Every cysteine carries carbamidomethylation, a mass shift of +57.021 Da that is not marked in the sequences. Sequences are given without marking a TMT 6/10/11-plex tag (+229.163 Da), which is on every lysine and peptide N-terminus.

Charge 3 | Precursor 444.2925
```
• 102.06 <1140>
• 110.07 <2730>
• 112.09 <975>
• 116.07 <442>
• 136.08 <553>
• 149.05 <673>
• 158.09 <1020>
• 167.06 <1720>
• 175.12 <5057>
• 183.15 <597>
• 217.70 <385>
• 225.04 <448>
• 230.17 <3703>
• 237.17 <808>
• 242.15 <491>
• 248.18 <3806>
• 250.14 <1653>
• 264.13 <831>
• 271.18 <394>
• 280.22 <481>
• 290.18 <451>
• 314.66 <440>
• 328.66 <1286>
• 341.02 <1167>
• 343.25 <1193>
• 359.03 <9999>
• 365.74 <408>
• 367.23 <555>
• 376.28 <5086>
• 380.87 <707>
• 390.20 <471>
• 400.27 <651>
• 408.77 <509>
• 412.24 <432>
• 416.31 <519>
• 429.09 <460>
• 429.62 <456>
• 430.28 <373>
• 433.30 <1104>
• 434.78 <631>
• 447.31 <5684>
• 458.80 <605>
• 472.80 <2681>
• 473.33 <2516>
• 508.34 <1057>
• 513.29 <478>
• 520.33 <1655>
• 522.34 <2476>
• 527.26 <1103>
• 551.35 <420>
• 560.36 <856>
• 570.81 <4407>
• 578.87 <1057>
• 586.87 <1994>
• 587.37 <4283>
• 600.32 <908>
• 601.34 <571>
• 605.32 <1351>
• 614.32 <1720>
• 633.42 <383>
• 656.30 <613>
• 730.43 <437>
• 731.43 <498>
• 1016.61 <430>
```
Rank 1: KQTQVLR (0.90)
Mods: only the fixed ones
Chemical formula: C53[13C]8H109N15[15N]2O15
Precursor error: +4.4 ppm
Explained intensity: 19%
Bond coverage: 4 of 6
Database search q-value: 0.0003
Source protein: Phospholipid-transporting ATPase (Atp8a1, A6JDA0)
Location: 133-139
Taxon: Rattus norvegicus
Observed mass: 1329.856 Da
Order taken from the database: K1-T3
Matched peaks: Imm-R-NH3 (112.09), y1-NH3 (158.09), y1 (175.12), whole tag (230.17), y2-NH3 (271.18), b3^2 (408.77), b4^2 (472.80), b5^2 (522.34), b6^2 (578.87)

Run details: The sample comes from Rattus norvegicus. Conditions of this sample: material: adenohypophysis; multiplexed conditions: negative control and GnRH (gonadorelin) treated. Digestion was done with trypsin. The measurements used Q Exactive HF as the mass spectrometer and HCD for fragmentation.